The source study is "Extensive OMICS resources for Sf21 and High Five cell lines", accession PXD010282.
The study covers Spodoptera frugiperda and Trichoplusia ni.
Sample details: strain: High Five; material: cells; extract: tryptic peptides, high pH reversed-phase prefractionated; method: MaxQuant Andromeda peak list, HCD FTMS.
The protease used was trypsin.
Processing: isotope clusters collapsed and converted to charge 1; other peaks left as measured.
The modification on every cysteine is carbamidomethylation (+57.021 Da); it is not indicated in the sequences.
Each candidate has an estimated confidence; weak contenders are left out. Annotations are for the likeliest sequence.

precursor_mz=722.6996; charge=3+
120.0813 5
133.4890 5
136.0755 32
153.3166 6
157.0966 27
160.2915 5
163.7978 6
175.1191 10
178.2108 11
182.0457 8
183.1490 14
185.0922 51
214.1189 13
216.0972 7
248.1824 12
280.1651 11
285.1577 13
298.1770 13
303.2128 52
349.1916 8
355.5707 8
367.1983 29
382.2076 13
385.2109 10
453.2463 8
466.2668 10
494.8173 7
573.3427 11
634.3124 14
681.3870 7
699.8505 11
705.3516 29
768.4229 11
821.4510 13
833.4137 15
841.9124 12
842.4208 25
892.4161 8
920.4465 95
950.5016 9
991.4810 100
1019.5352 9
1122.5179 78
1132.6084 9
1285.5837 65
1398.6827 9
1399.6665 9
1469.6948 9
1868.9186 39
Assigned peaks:
immonium Y	136.0755
a2	157.0966
y1	175.1191
b2	185.0922
int AAA	214.1189
int SQ	216.0972
b3-H2O	280.1651
int AAAA	285.1577
b3	298.1770
y2	303.2128
b4-H2O	367.1983
b4	385.2109
b5-H2O	466.2668
y5	634.3124
y12^2+	699.8505
y6	705.3516
b9	768.4229
y7	833.4137
y16^2+	841.9124
y8	920.4465
y9	991.4810
y10	1122.5179
y11	1285.5837
y12	1398.6827
y13	1469.6948
y18	1868.9186
Candidate sequences:
  SPISVAAAAIYMASQASEDKR: 99%
Chemical formula: C92H152N26O32S
Calculated monoisotopic mass: 2165.0787 Da
Mass error: -0.8 ppm
Intensity explained: 78%
Precursor neutral mass: 2165.077 Da
Order taken from the database: S1-P2, S17-D19